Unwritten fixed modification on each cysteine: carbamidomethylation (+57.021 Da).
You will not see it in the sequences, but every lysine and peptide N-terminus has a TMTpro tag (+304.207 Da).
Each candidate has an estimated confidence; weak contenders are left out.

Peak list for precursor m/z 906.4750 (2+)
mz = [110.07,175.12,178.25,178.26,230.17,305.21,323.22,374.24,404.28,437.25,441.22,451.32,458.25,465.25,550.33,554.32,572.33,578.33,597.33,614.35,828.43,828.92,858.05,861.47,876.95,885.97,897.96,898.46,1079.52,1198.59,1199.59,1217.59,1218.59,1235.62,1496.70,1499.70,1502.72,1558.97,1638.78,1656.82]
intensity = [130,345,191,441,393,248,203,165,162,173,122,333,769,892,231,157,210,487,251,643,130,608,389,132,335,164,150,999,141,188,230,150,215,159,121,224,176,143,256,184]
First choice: CLPFFNDRPWR (almost certain)
Mods: only the fixed ones; Calculated monoisotopic mass: 1810.9262 Da; Precursor mass error: +5.1 ppm; Explained intensity: 44%; Protein match: Laminin subunit gamma-1 (Lamc1, P02468); Protein's organism: Mus musculus; Observed mass: 1810.935 Da
Peak labels: y1 at 175.12, tag ion at 305.21, a1 at 437.25, y3-NH3 at 441.22, y3 at 458.25, b1 at 465.25, a2 at 550.33, b2 at 578.33, y4-NH3 at 597.33, y4 at 614.35, parent-NH3(2+) at 897.96, b7 at 1198.59, b7 iso1 at 1199.59, y9-NH3 at 1217.59, y9-NH3 iso1 at 1218.59

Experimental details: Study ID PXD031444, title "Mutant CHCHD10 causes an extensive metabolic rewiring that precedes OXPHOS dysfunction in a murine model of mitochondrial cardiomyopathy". The sample is from Mus musculus. Conditions of this sample: material: heart. Protein cleavage by trypsin. Precursors were fragmented using HCD; instrument: Orbitrap Fusion Lumos.